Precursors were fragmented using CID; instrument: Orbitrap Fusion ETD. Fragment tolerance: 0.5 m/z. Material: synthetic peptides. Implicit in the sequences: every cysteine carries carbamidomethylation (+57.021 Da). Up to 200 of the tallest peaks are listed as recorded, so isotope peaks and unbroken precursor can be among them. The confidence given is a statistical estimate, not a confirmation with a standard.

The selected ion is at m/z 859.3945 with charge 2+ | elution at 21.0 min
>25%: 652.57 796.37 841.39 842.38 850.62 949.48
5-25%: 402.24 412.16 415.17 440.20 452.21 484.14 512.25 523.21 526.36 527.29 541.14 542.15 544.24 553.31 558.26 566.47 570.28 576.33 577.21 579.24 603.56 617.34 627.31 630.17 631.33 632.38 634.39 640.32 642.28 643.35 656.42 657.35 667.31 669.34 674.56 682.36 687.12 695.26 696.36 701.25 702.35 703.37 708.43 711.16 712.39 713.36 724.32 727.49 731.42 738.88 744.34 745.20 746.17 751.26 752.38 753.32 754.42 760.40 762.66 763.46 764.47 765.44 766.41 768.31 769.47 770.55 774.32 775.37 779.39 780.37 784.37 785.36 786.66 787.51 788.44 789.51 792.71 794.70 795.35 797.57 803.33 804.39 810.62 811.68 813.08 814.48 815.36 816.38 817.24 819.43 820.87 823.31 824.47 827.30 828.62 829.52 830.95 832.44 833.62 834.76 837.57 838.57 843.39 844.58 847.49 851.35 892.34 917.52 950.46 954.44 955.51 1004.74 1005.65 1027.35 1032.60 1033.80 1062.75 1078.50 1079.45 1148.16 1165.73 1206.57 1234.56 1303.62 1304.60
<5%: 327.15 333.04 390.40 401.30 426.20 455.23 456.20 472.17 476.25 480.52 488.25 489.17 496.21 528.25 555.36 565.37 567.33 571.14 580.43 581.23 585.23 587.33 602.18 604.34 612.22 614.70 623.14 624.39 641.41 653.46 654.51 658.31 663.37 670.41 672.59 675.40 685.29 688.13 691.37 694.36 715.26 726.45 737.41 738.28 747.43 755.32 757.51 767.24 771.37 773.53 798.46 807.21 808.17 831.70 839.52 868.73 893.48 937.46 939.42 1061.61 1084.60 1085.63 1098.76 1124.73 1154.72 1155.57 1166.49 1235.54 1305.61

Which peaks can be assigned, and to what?
415.17: b_4+; 476.25: y_4+; 512.25: b_5+; 617.34: y_6-NH3+; 634.39: y_6+; 640.32: b_7+; 641.41: b_7+ isotope; 652.57: y_13++; 763.46: y_7+; 764.47: y_7+ isotope; 769.47: b_8+; 770.55: b_8+ isotope; 850.62: parent-H2O++; 949.48: y_9+; 950.46: y_9+ isotope; 955.51: b_10+; 1078.50: y_10+; 1079.45: y_10+ isotope; 1206.57: y_12+; 1303.62: y_13+; 1304.60: y_13+ isotope

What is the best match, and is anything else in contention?
LEGDPGAEGEEGTTTVR (0.99)

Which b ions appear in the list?
b4, b5, b7, b8 and b10.

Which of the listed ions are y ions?
y4, y6, y7, y9, y10, y12 and y13.

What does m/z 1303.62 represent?
The signal at m/z 1303.62 is annotated y_13+: the last 13 residues (PGAEGEEGTTTVR), charge 1+.